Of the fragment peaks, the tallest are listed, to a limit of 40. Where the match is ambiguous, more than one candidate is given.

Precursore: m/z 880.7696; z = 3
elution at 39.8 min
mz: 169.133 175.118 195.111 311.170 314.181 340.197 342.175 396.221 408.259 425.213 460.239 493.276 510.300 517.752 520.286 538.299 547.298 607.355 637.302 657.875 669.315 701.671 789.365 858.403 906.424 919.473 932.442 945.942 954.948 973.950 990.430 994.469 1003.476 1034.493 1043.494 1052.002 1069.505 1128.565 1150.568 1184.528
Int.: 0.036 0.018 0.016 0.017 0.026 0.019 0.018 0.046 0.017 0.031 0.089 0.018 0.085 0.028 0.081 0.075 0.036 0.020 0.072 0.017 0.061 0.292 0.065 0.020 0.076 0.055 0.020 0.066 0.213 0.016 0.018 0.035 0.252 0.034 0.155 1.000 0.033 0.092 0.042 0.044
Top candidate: GLGGGPVPPPPHPSMIDDSREPQFR (90%)
Formula: C116H178N34O35S | Calculated mass: 2639.2915 Da | Explained intensity: 73% | Bond coverage: 10 of 24 | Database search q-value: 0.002
Matched peaks: y(1) = 175.12; int. PP = 195.11; int. GGPV = 311.17; a(5) = 314.18; b(5) = 342.18; y(7)++ = 460.24; a(7) = 510.30; y(8)++ = 517.75; b(7)-H2O = 520.29; b(7) = 538.30; y(4) = 547.30; y(13)++ = 789.37; y(15)++ = 906.42; y(7) = 919.47; y(16)-H2O++ = 945.94; y(16)++ = 954.95; y(17)-H2O++ = 994.47; y(17)++ = 1003.48; y(8) = 1034.49; y(18)-NH3++ = 1043.49; y(18)++ = 1052.00

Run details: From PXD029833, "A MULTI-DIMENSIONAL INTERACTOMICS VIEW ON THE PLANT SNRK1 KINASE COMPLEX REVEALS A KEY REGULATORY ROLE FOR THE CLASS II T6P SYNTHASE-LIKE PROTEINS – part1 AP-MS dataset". The specimen is from Arabidopsis thaliana. enzyme=trypsin.